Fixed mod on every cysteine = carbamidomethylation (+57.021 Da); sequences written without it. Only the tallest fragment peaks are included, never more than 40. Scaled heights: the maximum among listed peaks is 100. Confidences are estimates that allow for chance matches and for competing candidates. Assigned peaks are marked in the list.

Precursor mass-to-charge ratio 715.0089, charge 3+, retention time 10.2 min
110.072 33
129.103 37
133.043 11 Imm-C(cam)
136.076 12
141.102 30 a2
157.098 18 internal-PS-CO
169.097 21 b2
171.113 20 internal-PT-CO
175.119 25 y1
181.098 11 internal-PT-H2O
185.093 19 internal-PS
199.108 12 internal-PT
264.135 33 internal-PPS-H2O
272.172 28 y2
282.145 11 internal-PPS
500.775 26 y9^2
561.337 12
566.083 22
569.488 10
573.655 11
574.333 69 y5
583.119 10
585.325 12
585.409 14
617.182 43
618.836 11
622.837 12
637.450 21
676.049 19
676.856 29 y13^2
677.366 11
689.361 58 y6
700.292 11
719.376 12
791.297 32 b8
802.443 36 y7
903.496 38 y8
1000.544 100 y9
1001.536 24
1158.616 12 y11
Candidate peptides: {"APSSSSNCPPSAPTLDSSKPR": "almost certain, 99%"}
Modified residues: only the fixed ones
Formula: C87H143N27O34S
Bond coverage: 10 of 20
Protein: AF4/FMR2 family member 4 (AFF4, Q9UHB7)
Order not shown by the fragments: A1-P2, S3-C8, S11-A12, S17-K19

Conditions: Organism(s): Homo sapiens. Cells stimulated with IL-1beta, fractionated into secreted, cytoplasmic and nuclear fractions; tryptic digests analysed by data-dependent bottom-up LC-MS/MS on a Q Exactive Orbitrap, label-free quantification with MaxQuant. Enzyme: trypsin. Precursors were fragmented using HCD.